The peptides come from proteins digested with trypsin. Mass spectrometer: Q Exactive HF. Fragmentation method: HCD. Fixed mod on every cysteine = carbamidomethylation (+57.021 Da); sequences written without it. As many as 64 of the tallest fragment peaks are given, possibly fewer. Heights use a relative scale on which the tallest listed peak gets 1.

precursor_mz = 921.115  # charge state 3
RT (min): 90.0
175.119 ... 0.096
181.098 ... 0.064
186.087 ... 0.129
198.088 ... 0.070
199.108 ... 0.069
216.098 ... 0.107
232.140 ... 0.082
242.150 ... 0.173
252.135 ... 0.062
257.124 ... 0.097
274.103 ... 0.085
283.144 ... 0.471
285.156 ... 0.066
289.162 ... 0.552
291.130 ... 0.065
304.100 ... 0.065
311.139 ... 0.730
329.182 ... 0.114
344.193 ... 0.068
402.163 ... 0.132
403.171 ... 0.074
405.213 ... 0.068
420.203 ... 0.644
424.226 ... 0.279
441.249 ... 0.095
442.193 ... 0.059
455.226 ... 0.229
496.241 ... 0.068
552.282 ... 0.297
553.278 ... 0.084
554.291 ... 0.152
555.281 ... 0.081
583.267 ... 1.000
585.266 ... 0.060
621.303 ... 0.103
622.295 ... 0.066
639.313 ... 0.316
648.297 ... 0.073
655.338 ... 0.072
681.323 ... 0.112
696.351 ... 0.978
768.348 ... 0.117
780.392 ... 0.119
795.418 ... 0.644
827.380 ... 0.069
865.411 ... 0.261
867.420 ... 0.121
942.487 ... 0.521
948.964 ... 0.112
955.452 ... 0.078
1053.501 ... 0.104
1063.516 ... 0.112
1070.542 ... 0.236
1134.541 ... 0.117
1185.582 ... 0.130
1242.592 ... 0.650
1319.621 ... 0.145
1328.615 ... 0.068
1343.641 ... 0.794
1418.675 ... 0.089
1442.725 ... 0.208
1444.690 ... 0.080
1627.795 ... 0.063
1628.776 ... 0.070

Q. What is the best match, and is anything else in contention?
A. FYLQSPEPTAGQVTGDQFVLYMGGR
Certainty: 99%

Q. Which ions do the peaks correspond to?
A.
* 175.119 = y(1)
* 181.098 = internal-PT-H2O
* 186.087 = internal-GQ
* 198.088 = internal-QS-H2O
* 199.108 = internal-PT
* 216.098 = internal-QS
* 232.140 = y(2)
* 242.150 = internal-LQ
* 257.124 = internal-AGQ
* 274.103 = internal-TGD
* 283.144 = a(2)
* 285.156 = internal-GQV
* 289.162 = y(3)
* 311.139 = b(2)
* 329.182 = internal-LQS
* 402.163 = internal-TGDQ
* 403.171 = y(4)-NH3
* 405.213 = internal-YLQ
* 420.203 = y(4)
* 424.226 = b(3)
* 442.193 = internal-QSPE
* 455.226 = internal-PTAGQ
* 496.241 = internal-PEPTA
* 552.282 = b(4)
* 554.291 = internal-PTAGQV
* 583.267 = y(5)
* 621.303 = b(5)-H2O
* 639.313 = b(5)
* 696.351 = y(6)
* 795.418 = y(7)
* 865.411 = b(7)
* 942.487 = y(8)
* 948.964 = y(18)^2
* 1063.516 = b(9)
* 1070.542 = y(9)
* 1134.541 = b(10)
* 1185.582 = y(10)
* 1242.592 = y(11)
* 1319.621 = b(12)
* 1343.641 = y(12)
* 1442.725 = y(13)
* 1627.795 = y(15)

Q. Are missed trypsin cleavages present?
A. Missed sites: 0.